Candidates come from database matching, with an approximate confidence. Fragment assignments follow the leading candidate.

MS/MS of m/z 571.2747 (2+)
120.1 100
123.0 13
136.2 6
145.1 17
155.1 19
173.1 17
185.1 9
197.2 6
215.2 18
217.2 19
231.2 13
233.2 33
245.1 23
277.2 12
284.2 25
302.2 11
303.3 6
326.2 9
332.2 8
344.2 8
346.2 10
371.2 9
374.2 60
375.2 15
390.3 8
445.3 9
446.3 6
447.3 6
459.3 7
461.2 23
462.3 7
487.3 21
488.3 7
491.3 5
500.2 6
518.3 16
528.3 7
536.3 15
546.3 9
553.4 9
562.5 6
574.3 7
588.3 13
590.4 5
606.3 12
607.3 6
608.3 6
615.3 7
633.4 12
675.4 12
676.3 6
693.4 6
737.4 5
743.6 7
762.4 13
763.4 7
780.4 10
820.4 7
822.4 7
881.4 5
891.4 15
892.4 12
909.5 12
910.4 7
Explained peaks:
y2 +LT: 233.2
y5 +PFE: 606.3
y6 +S: 693.4
b2 +AT: 173.1
b3 +E: 302.2
b5 +FS: 536.3
b6 +P: 633.4
b7 +F: 780.4
b8 +E: 909.5
y2-H2O: 215.2
y3-H2O: 344.2
y4-H2O: 491.3
y5-H2O: 588.3
y6-H2O: 675.4
y7-H2O: 822.4
b2-H2O: 155.1
b3-H2O: 284.2
b5-H2O: 518.3
b6-H2O: 615.3
b7-H2O: 762.4
b8-H2O: 891.4
a2: 145.1
a8: 881.4
parent-H2O++: 562.5
y5 isotope: 607.3
y6-H2O isotope: 676.3
b7-H2O isotope: 763.4
b8 isotope: 910.4
Interpretation: ATEFSPFELT (99%)
PTMs: none
Formula: C53H76N10O18
Theoretical neutral mass: 1140.5339 Da
Precursor error: +0.8 ppm
Bond coverage: 7 of 9
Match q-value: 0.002
Measured neutral mass: 1140.535 Da
Termini: one end was not made by the enzyme
Stretches of unproven order: A1-T2, L9-T10

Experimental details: Proteins were digested with trypsin. The measurements used Orbitrap Fusion as the mass spectrometer and HCD for fragmentation. Fragments were measured at unit resolution, so match them within 0.5 m/z.